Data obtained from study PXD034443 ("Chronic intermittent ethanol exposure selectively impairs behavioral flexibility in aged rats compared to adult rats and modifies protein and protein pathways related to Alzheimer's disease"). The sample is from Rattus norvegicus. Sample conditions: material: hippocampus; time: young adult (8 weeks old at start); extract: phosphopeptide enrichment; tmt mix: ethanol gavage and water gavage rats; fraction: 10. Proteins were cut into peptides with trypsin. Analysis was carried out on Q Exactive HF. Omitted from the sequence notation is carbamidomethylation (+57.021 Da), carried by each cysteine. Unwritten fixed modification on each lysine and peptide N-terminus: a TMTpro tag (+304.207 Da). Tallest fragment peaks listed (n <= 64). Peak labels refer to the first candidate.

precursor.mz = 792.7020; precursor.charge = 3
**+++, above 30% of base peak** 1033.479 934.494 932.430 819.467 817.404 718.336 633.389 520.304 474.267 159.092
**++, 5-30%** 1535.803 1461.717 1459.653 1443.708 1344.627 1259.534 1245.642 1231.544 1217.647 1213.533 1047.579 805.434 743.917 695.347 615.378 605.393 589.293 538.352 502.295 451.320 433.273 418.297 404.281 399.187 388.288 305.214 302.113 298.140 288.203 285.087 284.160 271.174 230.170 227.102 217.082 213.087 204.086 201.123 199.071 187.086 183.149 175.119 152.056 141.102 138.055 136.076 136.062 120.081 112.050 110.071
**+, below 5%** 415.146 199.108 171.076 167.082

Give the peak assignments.
y1 +R (175.119) | y2 +I (288.203) | y4 +GE (474.267) | y5 +D (589.293) | y6 +E (718.336) | y7 +V (817.404) | y8 +D (932.430) | y9 +T (1033.479) | b1 +Q (433.273) | b2 +S (520.304) | b3 +L (633.389) | b4 +W (819.467) | b5 +D (934.494) | b6 +L (1047.579) | y2-NH3 (271.174) | y11-H3PO4 (1231.544) | y12-H3PO4 (1344.627) | y13-H3PO4 (1459.653) | b2-H2O (502.295) | b3-H2O (615.378) | b8-H3PO4 (1245.642) | b10-H3PO4 (1461.717) | a3 (605.393) | int TD-H2O (199.071) | int SL (201.123) | int TD (217.082) | int WD (302.113) | W immonium (159.092) | tag ion (305.214)

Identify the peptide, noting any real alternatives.
QSLWDLS[Phospho]ETDVEDGEIR (99%)